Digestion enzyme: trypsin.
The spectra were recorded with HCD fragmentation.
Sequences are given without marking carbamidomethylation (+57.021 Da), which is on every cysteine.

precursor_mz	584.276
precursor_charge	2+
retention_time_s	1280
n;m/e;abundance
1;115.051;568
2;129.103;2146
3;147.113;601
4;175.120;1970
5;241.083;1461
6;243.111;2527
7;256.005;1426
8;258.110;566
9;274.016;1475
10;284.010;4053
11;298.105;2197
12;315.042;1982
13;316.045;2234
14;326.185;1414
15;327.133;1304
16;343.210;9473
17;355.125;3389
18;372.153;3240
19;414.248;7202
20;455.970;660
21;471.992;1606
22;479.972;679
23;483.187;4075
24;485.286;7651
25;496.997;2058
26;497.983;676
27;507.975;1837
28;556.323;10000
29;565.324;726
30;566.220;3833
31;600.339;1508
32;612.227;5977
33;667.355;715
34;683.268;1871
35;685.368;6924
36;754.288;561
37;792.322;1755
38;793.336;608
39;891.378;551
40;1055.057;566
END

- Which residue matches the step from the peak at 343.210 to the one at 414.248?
  Subtraction gives 71.038, which matches the residue mass of alanine (A) (71.037).

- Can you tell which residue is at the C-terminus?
  Arginine, i.e. R.

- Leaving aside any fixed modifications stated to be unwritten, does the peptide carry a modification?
  Yep: cyclisation to pyroglutamate on the N-terminus.

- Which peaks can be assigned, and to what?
  y1 = 175.120, y3 = 343.210, y4 = 414.248, y5 = 485.286, y6 = 556.323, y7 = 685.368, b2 = 241.083, b3 = 298.105, b4 = 355.125, b5 = 483.187, b6 = 612.227, b7 = 683.268, y3-NH3 = 326.185, y7-H2O = 667.355, a4 = 327.133, internal GG = 115.051, internal GGQ = 243.111, internal QE = 258.110, internal EGGQ = 372.153

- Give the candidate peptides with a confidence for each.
  [Gln->pyro-Glu]-QEGGQEAAAPAR
ID confidence: very high, 99%

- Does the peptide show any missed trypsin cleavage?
  None.

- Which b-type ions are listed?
  b2, b3, b4, b5, b6 and b7.

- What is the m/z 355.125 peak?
  Peak m/z 355.125 -> b4: the first 4 residues (QEGG), charge 1+.